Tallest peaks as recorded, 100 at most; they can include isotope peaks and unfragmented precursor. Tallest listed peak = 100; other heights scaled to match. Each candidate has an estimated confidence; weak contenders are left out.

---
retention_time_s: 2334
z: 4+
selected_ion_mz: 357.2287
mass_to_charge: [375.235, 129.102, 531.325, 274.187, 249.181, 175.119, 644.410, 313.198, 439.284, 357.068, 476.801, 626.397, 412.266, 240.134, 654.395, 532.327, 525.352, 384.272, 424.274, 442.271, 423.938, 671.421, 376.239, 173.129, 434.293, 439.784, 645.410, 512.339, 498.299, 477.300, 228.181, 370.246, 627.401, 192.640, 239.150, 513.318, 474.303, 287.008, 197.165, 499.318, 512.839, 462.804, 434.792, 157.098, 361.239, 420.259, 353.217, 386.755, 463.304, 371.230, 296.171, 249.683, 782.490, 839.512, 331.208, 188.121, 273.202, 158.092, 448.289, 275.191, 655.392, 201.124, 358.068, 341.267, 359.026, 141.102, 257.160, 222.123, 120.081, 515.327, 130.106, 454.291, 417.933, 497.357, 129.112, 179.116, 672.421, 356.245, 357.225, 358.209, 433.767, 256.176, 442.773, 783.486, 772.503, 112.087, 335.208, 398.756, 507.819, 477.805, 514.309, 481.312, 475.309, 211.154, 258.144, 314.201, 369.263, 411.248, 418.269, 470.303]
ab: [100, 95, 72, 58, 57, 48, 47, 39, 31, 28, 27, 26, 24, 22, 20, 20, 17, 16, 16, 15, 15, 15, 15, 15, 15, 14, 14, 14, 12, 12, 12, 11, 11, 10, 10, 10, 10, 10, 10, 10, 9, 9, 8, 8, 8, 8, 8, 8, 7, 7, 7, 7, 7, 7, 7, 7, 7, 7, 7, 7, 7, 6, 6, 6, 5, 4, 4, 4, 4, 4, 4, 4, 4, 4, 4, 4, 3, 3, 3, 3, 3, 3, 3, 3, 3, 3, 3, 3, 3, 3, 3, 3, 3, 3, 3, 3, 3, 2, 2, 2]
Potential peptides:
1. GVRVLEKLGVTVR 99%
Modifications: none
Elemental formula: C63H116N20O17
Precursor error: +2.1 ppm
Share of listed intensity explained: 71%
Protein: Actin-related protein 2 (ACTR2, P61160)
Order not shown by the fragments: G1-V2
Interpreted peaks: 375.235 is y3 | 129.102 is a2 | 531.325 is y5 | 274.187 is y2 | 175.119 is y1 | 644.410 is y6 | 313.198 is b3 | 439.284 is b8-H2O²⁺ | 476.801 is b9²⁺ | 626.397 is b12²⁺ | 412.266 is b4 | 240.134 is internal-EK-H2O | 654.395 is b6 | 532.327 is y5 13C | 525.352 is b5 | 384.272 is a4 | 424.274 is y11³⁺ 13C | 442.271 is y8-H2O²⁺ | 423.938 is y11³⁺ | 376.239 is y3 13C | 173.129 is internal-VT-CO | 439.784 is b8-H2O²⁺ 13C | 645.410 is y6 13C | 477.300 is b9²⁺ 13C | 513.318 is y5-H2O | 474.303 is y4 | 157.098 is b2 | 353.217 is internal-LEK-H2O | 386.755 is y7²⁺ | 371.230 is internal-LEK | 296.171 is b3-NH3 | 782.490 is b7 | 188.121 is y3²⁺ | 158.092 is y1-NH3 | 448.289 is b8²⁺ | 275.191 is y2 13C | 655.392 is b6 13C | 201.124 is internal-VT | 257.160 is y2-NH3 | 130.106 is a2 13C | 417.933 is b12³⁺ | 497.357 is a5 | 129.112 is Imm-R | 179.116 is y3-H2O²⁺ | 357.225 is p⁴⁺ | 256.176 is y2-H2O | 442.773 is y8-H2O²⁺ 13C | 772.503 is y7 | 112.087 is Imm-R-NH3 | 507.819 is y9²⁺ | 477.805 is b9²⁺ 13C2 | 475.309 is y4 13C | 258.144 is internal-EK | 314.201 is b3 13C | 369.263 is internal-RVL | 418.269 is b12³⁺ 13C

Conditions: Biological source: Homo sapiens. Protease: trypsin. Fragment ions were generated by HCD.